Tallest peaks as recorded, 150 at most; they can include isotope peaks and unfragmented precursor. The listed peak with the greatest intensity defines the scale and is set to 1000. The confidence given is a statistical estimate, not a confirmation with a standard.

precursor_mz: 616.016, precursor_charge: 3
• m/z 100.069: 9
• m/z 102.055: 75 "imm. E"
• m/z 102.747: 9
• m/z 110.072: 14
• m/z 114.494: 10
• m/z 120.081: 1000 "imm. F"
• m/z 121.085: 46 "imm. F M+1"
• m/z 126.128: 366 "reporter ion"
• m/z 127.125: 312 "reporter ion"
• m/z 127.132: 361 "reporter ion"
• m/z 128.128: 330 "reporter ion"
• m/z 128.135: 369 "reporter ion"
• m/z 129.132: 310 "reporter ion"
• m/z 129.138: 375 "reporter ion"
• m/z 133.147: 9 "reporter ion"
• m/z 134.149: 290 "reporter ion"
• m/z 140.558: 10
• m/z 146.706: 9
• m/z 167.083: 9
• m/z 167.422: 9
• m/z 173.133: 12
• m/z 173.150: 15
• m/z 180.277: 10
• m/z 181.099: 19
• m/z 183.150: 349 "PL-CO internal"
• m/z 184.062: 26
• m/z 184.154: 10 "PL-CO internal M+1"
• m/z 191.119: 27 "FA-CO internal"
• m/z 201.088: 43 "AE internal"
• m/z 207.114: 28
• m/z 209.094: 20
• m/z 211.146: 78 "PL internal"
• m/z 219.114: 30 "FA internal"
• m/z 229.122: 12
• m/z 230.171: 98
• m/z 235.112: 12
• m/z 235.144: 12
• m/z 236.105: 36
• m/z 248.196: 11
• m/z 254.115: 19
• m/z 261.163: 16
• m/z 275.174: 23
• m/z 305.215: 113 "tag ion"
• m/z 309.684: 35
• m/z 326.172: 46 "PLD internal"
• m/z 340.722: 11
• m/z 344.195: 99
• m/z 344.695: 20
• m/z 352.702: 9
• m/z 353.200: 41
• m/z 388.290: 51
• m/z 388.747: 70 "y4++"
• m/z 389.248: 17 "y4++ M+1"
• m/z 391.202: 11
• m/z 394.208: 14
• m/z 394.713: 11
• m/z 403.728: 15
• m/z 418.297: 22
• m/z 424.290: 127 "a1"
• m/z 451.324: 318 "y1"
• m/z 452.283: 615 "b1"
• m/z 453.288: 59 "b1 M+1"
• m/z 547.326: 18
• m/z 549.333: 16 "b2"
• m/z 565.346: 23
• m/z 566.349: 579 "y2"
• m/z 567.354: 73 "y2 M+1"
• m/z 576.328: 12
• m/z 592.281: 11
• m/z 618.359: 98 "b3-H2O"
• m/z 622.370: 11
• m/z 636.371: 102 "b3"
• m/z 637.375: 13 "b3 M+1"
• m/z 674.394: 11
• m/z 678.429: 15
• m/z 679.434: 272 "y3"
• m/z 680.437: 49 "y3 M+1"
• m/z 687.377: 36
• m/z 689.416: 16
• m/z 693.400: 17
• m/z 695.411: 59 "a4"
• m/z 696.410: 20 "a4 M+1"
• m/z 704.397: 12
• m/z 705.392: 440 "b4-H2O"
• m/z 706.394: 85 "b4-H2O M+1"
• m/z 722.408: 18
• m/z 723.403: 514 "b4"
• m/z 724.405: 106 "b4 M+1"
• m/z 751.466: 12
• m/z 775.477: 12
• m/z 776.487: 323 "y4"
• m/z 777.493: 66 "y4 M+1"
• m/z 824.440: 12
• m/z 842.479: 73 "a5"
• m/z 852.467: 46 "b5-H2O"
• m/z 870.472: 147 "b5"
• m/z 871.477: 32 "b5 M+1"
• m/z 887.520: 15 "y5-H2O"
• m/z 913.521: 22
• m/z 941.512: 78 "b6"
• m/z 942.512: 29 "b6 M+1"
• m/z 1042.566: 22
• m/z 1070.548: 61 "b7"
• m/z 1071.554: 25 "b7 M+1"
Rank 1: [+304.2071]-FPSSFAEPLDK[+304.2071] (prob. 99%)
Modifications: a TMTpro tag on the N-terminus and a TMTpro tag on K11
Elemental formula: C74[13C]14H134N14[15N]4O24
Theoretical neutral mass: 1845.0169 Da
Intensity explained: 89%
Bonds covered: 10 of 10
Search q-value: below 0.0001
Residues the ladder does not order: none

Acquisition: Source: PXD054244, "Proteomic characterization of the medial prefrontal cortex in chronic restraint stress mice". This sample is of Mus musculus origin. Conditions of this sample: material: medial prefrontal cortex. Protease used: trypsin. These spectra were measured on Orbitrap Fusion Lumos.